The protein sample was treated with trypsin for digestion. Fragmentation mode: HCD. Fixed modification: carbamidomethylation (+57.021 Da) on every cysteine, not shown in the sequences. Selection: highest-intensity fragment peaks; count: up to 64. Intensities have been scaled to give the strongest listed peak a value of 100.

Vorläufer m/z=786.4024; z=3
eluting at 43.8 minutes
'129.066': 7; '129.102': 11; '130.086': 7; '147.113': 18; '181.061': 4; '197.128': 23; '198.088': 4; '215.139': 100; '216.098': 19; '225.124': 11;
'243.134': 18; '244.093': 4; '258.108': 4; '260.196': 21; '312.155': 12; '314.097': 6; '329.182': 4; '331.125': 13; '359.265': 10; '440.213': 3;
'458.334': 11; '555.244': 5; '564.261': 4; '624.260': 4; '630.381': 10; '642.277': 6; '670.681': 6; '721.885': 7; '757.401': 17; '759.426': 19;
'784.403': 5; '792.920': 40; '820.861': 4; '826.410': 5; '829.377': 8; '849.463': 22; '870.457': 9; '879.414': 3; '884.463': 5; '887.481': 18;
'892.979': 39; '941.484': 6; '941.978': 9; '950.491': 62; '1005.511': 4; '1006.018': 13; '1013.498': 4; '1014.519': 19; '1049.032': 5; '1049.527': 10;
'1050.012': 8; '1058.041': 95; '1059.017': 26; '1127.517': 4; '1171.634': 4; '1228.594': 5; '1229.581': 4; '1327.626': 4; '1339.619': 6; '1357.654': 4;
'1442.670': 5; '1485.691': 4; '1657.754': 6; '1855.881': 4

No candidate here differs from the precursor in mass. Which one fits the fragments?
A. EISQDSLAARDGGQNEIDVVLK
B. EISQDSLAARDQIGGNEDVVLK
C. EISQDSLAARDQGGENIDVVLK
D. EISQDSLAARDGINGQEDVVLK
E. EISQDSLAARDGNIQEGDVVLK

Answer: E
b and y ions matched: 14 for A, 14 for B, 14 for C, 15 for D and 17 for E.

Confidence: 0.99
Peak identities:
  147.11 y1
  260.20 y2
  359.27 y3
  458.33 y4
  630.38 y6
  759.43 y7
  887.48 y8
  1171.63 y11
  721.89 y13++
  757.40 y14++
  792.92 y15++
  849.46 y16++
  892.98 y17++
  950.49 y18++
  1014.52 y19++
  1058.04 y20++
  243.13 b2
  129.10 y1-H2O
  130.09 y1-NH3
  870.46 y8-NH3
  784.40 y15-NH3++
  884.46 y17-NH3++
  941.48 y18-H2O++
  941.98 y18-NH3++
  1005.51 y19-H2O++
  1049.03 y20-H2O++
  1049.53 y20-NH3++
  225.12 b2-H2O
  312.16 b3-H2O
  440.21 b4-H2O
  555.24 b5-H2O
  642.28 b6-H2O
  1339.62 b13-H2O
  215.14 a2
  198.09 internal-SQ-H2O
  216.10 internal-SQ
  244.09 internal-QD
  258.11 internal-QE
  329.18 internal-ISQ
  331.13 internal-SQD